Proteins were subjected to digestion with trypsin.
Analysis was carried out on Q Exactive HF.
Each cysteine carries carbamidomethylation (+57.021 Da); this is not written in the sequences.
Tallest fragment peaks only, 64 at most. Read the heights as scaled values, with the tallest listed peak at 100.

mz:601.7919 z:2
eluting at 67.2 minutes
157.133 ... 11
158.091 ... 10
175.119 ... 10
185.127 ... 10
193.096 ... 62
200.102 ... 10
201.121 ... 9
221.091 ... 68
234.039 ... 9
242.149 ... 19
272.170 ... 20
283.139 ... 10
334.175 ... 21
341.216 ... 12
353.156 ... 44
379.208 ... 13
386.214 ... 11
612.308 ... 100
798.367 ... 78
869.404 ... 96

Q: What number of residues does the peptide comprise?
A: Residues: 11.

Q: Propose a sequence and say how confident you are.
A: GYLAGEPENPR
Certainty: almost certain

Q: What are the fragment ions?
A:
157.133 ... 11 [internal LA-CO]
158.091 ... 10 [y1-NH3]
175.119 ... 10 [y1]
185.127 ... 10 [internal LA]
193.096 ... 62 [a2]
200.102 ... 10 [?]
201.121 ... 9 [?]
221.091 ... 68 [b2]
234.039 ... 9 [?]
242.149 ... 19 [internal LAG]
272.170 ... 20 [y2]
283.139 ... 10 [?]
334.175 ... 21 [b3]
341.216 ... 12 [?]
353.156 ... 44 [?]
379.208 ... 13 [?]
386.214 ... 11 [y3]
612.308 ... 100 [y5]
798.367 ... 78 [y7]
869.404 ... 96 [y8]

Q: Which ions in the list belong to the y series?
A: y1, y2, y3, y5, y7 and y8.